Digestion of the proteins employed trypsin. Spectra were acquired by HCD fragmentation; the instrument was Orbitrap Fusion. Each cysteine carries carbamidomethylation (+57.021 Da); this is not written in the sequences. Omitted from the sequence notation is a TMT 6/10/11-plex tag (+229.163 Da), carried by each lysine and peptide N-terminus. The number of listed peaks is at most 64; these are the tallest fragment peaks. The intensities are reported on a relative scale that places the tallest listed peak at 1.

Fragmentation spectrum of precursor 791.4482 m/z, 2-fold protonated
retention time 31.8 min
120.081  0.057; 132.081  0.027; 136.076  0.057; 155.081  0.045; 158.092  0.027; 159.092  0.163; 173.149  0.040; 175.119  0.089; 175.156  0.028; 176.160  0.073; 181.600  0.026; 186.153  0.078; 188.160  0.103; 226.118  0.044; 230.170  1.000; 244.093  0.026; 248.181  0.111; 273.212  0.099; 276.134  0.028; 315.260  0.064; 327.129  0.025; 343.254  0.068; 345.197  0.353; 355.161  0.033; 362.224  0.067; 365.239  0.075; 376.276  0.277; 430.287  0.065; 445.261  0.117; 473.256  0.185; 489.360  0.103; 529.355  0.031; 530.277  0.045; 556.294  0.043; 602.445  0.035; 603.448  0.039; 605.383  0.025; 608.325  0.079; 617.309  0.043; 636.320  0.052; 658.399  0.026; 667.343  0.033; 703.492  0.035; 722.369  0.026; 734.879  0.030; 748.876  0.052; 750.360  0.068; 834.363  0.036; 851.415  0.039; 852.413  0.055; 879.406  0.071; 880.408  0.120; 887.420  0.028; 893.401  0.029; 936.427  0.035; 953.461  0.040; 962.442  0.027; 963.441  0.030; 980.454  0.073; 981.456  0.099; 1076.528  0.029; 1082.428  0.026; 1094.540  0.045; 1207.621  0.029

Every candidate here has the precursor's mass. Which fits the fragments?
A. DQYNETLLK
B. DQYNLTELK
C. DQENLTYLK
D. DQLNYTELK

Answer: A
In terms of matched b and y ions, the counts are 10 for A, 6 for B, 4 for C and 4 for D.

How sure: almost certain, 99%
Peak annotations:
136.076	imm Y
230.170	cleaved tag
345.197	b1
376.276	y1
445.261	a2
473.256	b2
489.360	y2
602.445	y3
608.325	a3
636.320	b3
703.492	y4
722.369	a4
750.360	b4
851.415	a5
879.406	b5
962.442	b6-H2O
963.441	b6-H2O 13C
980.454	b6